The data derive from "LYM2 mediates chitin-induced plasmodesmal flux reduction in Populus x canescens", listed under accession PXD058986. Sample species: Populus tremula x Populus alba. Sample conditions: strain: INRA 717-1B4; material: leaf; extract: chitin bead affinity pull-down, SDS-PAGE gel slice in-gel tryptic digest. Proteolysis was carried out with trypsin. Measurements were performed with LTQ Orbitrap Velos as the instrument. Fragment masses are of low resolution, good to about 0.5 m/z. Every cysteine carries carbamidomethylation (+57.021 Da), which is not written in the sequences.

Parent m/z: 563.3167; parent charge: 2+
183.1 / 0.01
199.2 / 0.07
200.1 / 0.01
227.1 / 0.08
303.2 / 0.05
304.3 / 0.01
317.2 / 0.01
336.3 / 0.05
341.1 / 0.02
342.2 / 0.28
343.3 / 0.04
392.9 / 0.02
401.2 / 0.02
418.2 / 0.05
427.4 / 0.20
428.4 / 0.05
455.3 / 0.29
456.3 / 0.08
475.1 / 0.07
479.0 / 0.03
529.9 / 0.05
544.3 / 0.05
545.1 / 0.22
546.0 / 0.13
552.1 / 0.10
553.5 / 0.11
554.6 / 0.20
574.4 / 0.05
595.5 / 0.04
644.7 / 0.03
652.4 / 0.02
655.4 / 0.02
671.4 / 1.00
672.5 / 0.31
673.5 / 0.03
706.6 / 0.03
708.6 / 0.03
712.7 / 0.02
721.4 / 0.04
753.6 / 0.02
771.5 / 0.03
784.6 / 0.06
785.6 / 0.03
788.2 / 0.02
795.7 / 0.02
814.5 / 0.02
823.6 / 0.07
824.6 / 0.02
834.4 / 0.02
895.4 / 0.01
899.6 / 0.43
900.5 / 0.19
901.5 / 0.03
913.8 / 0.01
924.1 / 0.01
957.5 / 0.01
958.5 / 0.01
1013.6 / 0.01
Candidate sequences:
1. LIDLPGVDQR: 99%
Error: -0.1 ppm
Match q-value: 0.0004
Neutral mass: 1124.619 Da
Residues the ladder does not order: G6-V7, Q9-R10
Matched peaks: {"a2": 199.2, "b2": 227.1, "y2": 303.2, "y6^2+": 336.3, "b3": 342.2, "y3": 418.2, "a4": 427.4, "b4": 455.3, "b4 isotope": 456.3, "b5": 552.1, "prec-H2O^2+": 554.6, "y5": 574.4, "y6": 671.4, "y6 isotope": 672.5, "b7": 708.6, "y7": 784.6, "y7 isotope": 785.6, "b8": 823.6, "b8 isotope": 824.6, "y8": 899.6, "y8 isotope": 900.5}